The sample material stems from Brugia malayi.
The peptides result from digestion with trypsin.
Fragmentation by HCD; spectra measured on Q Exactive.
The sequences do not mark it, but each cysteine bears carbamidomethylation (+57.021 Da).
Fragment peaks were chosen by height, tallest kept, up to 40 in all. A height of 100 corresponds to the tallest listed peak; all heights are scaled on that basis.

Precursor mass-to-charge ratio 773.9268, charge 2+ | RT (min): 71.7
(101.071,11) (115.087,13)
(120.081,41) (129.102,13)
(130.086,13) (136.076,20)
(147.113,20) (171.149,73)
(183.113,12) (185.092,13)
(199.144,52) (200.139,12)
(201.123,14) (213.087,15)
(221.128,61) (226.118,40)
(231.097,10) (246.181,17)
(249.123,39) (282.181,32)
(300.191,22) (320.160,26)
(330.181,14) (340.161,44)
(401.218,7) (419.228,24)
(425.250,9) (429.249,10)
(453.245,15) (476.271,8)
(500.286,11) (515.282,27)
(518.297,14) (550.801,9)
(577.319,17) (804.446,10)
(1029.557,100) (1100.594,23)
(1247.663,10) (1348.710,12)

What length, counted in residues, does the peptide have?
Length: 14 residues.

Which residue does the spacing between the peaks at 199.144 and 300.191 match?
For a gap of 101.047, the match is threonine (T), with residue mass 101.048.

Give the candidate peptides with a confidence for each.
VVTFAPQNITTEVK - 99%

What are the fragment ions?
101.071: imm. Q; 120.081: imm. F; 129.102: y1-H2O; 130.086: y1-NH3; 147.113: y1; 171.149: a2; 183.113: VT-H2O internal; 199.144: b2; 201.123: VT internal; 213.087: TE-H2O internal; 221.128: TF-CO internal; 226.118: PQ internal; 231.097: TE internal; 246.181: y2; 249.123: TF internal; 282.181: b3-H2O; 300.191: b3; 320.160: TFA internal; 340.161: PQN internal; 419.228: VTFA internal; 429.249: b4-H2O; 453.245: PQNI internal; 476.271: y4; 500.286: b5-H2O; 515.282: y9²⁺; 518.297: b5; 550.801: y10²⁺; 577.319: y5; 804.446: y7; 1029.557: y9; 1100.594: y10; 1247.663: y11; 1348.710: y12

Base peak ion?
m/z 1029.557 = y9; the last 9 residues (PQNITTEVK), charge 1+.

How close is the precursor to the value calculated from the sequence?
Calculation gives m/z 773.9274, hence an error of -0.8 ppm.

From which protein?
Elongation factor 1-alpha (Bm5195, A0A1I9G191), residues 277 to 290.